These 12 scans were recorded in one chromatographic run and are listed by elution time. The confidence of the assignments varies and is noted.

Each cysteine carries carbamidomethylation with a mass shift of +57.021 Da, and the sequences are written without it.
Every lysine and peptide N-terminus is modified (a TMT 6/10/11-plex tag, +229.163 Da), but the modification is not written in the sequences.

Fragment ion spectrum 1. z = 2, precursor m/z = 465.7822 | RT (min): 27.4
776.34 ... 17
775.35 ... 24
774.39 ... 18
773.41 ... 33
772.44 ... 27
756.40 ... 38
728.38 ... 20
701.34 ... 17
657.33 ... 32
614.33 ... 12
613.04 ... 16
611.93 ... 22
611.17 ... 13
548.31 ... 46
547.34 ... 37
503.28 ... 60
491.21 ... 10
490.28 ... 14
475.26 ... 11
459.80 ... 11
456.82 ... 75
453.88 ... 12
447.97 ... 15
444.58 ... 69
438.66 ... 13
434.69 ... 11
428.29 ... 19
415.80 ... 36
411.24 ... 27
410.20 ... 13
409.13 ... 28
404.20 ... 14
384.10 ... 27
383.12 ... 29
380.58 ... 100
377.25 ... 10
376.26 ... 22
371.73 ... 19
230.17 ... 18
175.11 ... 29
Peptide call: SSVPGVR
Estimated confidence: 70%
Also possible: something unlisted (confidence 30%)
Fragment ions: 175.11 y1 | 428.29 y4 | 614.33 y6 | 404.20 b2 | 503.28 b3 | 657.33 b5 | 756.40 b6 | 411.24 y4-17 | 376.26 a2 | 475.26 a3 | 728.38 a6 | 456.82 precursor-18^2

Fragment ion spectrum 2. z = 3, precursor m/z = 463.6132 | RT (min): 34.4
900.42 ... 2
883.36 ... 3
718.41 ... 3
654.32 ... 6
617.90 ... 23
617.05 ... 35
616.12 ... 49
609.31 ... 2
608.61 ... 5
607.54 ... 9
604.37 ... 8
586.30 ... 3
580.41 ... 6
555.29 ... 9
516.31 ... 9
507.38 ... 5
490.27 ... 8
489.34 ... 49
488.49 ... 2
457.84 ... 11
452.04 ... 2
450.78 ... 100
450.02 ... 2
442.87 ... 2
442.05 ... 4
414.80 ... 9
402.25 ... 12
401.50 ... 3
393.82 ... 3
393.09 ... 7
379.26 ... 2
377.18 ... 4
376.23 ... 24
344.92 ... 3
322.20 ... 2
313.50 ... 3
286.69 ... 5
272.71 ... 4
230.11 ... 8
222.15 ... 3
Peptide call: GREVNDLK
Estimated confidence: 90%
Also possible: none close
Fragment ions: 376.23 y1 | 489.34 y2 | 604.37 y3 | 718.41 y4 | 222.15 b2^2 | 286.69 b3^2 | 900.42 b6 | 450.78 b6^2 | 507.38 b7^2 | 586.30 y3-18 | 555.29 b3-17 | 457.84 precursor-18^3 | 377.18 y1 iso1 | 490.27 y2 iso1

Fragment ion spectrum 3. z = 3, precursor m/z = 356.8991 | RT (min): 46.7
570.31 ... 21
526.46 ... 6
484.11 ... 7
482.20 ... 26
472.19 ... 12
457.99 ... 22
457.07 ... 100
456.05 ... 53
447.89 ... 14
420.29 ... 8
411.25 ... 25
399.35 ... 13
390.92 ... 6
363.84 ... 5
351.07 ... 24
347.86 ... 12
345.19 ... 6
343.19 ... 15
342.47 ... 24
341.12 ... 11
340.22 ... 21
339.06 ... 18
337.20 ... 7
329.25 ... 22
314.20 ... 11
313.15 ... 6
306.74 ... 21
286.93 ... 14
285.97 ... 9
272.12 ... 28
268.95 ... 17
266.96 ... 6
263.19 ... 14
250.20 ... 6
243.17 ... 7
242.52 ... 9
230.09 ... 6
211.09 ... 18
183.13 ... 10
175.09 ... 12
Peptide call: LNLARPR
Estimated confidence: 70%
Also possible: something unlisted (confidence 30%)
Fragment ions: 175.09 y1 | 272.12 y2 | 250.20 y4^2 | 306.74 y5^2 | 363.84 y6^2 | 343.19 b1 | 457.07 b2 | 570.31 b3 | 399.35 b5^2 | 447.89 b6^2 | 351.07 precursor-18^3 | 457.99 b2 iso1

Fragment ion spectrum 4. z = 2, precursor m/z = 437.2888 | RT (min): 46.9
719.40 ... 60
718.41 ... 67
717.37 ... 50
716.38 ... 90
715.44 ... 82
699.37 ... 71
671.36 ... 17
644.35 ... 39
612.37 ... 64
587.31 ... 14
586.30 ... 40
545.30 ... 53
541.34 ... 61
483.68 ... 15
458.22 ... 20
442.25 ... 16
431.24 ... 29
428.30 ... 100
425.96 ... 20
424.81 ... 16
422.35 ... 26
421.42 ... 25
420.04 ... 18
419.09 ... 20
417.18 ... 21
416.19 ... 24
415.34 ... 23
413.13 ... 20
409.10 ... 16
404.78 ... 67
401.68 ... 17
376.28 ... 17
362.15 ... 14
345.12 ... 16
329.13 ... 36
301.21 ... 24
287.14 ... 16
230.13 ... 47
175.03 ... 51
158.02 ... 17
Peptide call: unknown

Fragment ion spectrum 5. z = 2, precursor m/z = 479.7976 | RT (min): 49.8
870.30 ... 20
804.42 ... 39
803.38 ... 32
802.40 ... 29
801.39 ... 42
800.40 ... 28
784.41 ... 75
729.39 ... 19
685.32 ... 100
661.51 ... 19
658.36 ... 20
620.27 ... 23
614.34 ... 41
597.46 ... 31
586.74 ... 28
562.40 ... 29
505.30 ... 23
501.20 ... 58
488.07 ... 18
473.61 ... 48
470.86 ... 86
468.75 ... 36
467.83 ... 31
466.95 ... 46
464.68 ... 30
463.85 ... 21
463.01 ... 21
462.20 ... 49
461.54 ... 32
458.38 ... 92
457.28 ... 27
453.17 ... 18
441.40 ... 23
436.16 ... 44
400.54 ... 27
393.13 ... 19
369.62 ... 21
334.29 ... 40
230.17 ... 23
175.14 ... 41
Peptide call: AAELAVR
Estimated confidence: 65%
Also possible: something unlisted (confidence 35%)
Fragment ions: 175.14 y1 | 458.38 y4 | 658.36 y6 | 501.20 b3 | 614.34 b4 | 685.32 b5 | 784.41 b6 | 470.86 precursor-18^2

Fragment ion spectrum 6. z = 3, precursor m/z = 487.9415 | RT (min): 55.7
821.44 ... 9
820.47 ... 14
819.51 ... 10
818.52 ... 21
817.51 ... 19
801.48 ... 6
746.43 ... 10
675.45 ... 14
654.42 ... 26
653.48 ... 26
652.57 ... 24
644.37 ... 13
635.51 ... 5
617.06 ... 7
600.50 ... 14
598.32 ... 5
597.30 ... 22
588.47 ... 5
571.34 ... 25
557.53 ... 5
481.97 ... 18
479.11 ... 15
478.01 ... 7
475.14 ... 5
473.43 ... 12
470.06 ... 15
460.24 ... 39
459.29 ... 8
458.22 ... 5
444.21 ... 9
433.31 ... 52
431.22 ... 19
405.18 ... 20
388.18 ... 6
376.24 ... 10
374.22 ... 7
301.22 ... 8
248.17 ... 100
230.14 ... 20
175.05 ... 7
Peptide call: KYDFTSSR
Estimated confidence: 65%
Also possible: something unlisted (confidence 35%)
Fragment ions: 597.30 y5 | 433.31 b3^2 | 557.53 b5^2 | 644.37 b7^2 | 635.51 b7-18^2 | 481.97 precursor-18^3 | 598.32 y5 iso1

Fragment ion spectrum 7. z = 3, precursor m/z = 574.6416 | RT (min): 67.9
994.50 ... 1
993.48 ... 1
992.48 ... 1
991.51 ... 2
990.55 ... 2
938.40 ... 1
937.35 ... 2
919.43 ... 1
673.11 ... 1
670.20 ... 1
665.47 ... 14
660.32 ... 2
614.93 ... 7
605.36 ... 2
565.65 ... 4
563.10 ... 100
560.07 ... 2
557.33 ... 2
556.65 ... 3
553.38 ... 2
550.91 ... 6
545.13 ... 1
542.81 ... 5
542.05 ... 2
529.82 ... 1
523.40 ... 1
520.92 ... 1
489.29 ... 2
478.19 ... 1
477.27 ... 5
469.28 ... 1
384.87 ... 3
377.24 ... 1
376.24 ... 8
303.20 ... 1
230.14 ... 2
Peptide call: not identified

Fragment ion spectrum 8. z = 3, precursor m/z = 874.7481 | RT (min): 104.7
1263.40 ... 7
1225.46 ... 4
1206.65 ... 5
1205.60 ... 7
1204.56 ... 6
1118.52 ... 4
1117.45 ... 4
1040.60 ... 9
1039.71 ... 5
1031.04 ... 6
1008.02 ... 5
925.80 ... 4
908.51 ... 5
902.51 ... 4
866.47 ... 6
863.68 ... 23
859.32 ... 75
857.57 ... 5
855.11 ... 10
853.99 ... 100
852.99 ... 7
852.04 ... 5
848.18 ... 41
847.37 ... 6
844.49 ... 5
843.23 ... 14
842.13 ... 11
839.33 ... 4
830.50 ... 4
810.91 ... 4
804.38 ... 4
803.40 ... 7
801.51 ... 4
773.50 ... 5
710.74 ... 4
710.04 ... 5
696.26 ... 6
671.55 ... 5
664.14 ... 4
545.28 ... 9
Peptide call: NSCIVCNM(ox)GHSNTEIDVASLR
Estimated confidence: 85%
Also possible: something unlisted (confidence 15%)
Fragment ions: 545.28 y5 | 902.51 y8 | 1117.45 y10 | 1204.56 y11 | 671.55 y12^2 | 830.50 y15^2 | 803.40 b5 | 710.04 b10^2 | 1039.71 b16^2 | 804.38 b5 iso1

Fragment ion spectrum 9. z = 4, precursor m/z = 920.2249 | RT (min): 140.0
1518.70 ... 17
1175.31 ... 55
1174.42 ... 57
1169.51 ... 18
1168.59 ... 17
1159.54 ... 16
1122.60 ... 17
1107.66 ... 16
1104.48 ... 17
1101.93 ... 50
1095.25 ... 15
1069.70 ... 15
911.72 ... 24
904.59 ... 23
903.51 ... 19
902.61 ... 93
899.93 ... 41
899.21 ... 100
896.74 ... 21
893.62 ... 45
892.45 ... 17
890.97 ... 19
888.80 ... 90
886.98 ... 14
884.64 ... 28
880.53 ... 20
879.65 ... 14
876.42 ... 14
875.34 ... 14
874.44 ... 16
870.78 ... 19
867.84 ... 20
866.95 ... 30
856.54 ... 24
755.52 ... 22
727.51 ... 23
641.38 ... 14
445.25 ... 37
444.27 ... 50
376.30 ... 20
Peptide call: no reliable match

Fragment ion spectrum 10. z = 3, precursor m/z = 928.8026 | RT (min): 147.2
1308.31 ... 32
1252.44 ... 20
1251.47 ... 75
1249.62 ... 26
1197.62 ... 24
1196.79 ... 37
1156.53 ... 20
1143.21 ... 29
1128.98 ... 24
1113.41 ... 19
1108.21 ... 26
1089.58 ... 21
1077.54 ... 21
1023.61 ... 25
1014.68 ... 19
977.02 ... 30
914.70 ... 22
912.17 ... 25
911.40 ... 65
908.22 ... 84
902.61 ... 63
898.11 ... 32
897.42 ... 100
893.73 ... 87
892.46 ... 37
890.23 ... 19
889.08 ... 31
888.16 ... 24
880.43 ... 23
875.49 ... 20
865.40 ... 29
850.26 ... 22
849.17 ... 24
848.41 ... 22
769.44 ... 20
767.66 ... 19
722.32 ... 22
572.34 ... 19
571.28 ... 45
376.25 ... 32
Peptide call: EIVPYQECPDFGSGAGQSASVK
Estimated confidence: 35%
Also possible: something unlisted (confidence 65%)
Fragment ions: 376.25 y1 | 848.41 y6 | 849.17 y15^2 | 571.28 b3 | 572.34 b3 iso1

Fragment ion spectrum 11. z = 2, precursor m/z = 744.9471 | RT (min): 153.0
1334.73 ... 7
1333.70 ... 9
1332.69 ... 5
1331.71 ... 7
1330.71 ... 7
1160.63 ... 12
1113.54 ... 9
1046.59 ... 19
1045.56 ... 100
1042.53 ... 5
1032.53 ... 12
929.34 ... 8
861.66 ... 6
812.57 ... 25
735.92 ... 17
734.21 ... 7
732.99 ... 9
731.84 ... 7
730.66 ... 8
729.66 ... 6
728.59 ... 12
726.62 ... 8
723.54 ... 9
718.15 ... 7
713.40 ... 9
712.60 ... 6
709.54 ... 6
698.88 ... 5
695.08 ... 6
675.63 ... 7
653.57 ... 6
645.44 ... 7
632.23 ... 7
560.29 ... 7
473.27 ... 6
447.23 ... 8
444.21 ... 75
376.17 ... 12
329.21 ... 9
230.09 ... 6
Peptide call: VDPSLGMIAK
Estimated confidence: 85%
Also possible: something unlisted (confidence 15%)
Fragment ions: 376.17 y1 | 447.23 y2 | 560.29 y3 | 1045.56 y8 | 1160.63 y9 | 329.21 b1 | 444.21 b2 | 929.34 b7 | 1042.53 b8 | 1113.54 b9 | 713.40 a5 | 735.92 precursor-18^2 | 1046.59 y8 iso1

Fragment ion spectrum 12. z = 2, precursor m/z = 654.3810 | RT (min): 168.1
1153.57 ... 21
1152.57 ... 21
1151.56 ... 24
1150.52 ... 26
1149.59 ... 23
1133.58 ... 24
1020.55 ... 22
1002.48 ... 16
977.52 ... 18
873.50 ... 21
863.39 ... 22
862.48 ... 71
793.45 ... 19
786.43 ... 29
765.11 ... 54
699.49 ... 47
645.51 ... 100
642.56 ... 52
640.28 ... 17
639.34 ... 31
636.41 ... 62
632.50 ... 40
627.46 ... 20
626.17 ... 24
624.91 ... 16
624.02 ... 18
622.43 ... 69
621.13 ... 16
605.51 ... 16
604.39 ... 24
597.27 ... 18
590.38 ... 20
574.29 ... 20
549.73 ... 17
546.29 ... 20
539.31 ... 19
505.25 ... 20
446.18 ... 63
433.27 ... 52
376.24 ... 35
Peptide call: TDQLVSFLR
Estimated confidence: 95%
Also possible: none close
Fragment ions: 862.48 y7 | 977.52 y8 | 446.18 b2 | 574.29 b3 | 786.43 b5 | 873.50 b6 | 1020.55 b7 | 1133.58 b8 | 505.25 y4-17 | 1002.48 b7-18 | 546.29 a3 | 645.51 precursor-18^2 | 863.39 y7 iso1

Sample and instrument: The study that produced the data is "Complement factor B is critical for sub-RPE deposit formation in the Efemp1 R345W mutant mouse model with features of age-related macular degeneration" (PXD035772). Organism of origin: Mus musculus. Peptides were produced with trypsin as the protease. Note that the data were acquired on Orbitrap Fusion Lumos with CID fragmentation. Expect fragment mass errors of up to 0.5 m/z.